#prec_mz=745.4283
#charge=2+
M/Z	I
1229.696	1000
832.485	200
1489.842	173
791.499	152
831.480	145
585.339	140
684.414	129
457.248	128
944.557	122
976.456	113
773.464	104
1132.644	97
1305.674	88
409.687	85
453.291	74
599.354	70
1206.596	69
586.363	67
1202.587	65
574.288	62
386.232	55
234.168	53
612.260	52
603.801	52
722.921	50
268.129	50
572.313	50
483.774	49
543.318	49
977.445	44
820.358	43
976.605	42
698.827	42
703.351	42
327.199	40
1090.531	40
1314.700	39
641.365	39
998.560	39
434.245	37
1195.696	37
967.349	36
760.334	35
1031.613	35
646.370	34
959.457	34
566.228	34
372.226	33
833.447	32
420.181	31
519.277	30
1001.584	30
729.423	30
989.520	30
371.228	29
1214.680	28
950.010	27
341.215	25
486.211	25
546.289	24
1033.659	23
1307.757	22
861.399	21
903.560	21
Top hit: FIPTSIFVKPQGR (prob. 99%)
Modified residues: none
Elemental formula: C71H112N18O17
Calculated mass: 1488.8453 Da
Intensity explained: 43%
Cleavages seen: 8 of 12
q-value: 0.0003
Protein: Trafficking protein particle complex subunit 11 (Trappc11, B2RXC1)
Location: 1111-1123
Protein's organism: Mus musculus
Neutral mass: 1488.842 Da
Annotation: 457.248 y4, 585.339 y5, 684.414 y6, 831.480 y7, 944.557 y8, 1031.613 y9, 1132.644 y10, 1229.696 y11, 546.289 b5, 641.365 b6-H2O, 1489.842 p

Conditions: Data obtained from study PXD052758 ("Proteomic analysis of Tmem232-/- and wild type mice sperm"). Species of origin: Mus musculus. Recorded for this sample: material: sperm from caudal epididymis; time: 8 weeks old; multiplexed genotypes: Tmem232 knockout and wild type. Peptides were produced with trypsin as the protease. Spectra were acquired on timsTOF Pro. Where isotope peaks gave a fragment's charge, it was converted to its singly charged m/z.